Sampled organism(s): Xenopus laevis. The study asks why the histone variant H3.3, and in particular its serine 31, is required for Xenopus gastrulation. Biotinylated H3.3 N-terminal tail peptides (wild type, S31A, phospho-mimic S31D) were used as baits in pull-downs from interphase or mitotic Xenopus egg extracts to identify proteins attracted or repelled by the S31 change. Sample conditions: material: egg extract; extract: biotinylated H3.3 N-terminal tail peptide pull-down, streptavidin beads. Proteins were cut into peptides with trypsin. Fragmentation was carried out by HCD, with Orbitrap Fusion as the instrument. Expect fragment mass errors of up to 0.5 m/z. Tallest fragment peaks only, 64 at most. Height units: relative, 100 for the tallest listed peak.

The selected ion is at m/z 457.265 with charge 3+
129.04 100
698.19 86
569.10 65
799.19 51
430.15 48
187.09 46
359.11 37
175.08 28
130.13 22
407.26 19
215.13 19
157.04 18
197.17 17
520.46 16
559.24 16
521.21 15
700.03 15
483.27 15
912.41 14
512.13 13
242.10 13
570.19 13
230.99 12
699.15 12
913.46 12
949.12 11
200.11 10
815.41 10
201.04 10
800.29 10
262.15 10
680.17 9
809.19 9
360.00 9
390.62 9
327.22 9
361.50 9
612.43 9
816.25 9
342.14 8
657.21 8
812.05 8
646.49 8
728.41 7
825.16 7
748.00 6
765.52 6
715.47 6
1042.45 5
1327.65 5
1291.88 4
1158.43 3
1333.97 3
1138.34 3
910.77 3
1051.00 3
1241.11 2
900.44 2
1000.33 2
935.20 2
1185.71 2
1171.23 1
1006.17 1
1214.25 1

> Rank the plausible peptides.
(ac)-SSLKPSGLKAPSR - confident

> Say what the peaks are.
157.04 [y1-H2O], 175.08 [y1], 262.15 [y2], 327.22 [y6-H2O++], 359.11 [y3], 360.00 [y3 isotope], 430.15 [y4], 521.21 [y10++], 728.41 [y7], 815.41 [y8], 912.41 [y9]

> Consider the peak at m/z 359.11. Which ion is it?
The peak at m/z 359.11 is assigned to y3, which represents the last 3 residues (PSR), charge 1+.

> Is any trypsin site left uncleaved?
1, on the C-terminal side of K9.

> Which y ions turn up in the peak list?
y1, y2, y3, y4, y7, y8, y9 and y10.